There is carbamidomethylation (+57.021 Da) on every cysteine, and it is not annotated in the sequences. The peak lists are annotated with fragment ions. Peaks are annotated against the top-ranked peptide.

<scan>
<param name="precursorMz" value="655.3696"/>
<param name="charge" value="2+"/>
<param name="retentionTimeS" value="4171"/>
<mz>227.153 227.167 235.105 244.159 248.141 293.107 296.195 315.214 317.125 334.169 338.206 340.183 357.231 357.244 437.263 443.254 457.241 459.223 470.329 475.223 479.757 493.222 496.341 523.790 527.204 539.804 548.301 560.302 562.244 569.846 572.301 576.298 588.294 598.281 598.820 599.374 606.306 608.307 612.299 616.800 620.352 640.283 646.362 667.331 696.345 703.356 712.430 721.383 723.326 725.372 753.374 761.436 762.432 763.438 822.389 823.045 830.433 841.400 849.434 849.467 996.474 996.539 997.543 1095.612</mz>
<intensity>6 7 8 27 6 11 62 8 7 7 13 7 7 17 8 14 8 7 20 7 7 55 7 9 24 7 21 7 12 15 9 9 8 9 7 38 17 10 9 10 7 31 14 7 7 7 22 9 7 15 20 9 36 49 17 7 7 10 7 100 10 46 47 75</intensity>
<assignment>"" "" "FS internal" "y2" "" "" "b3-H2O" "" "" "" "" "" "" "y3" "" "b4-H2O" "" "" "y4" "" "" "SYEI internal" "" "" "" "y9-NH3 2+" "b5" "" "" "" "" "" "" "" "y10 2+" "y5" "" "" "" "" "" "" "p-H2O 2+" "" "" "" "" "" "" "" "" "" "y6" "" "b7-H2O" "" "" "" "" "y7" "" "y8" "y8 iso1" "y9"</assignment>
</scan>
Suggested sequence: LTVFSYEILPK
Confidence: 99%
Mods: none
Formula: C64H100N12O17
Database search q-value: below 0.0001
Residues the ladder does not order: P10-K11

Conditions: The protein sample was treated with trypsin for digestion.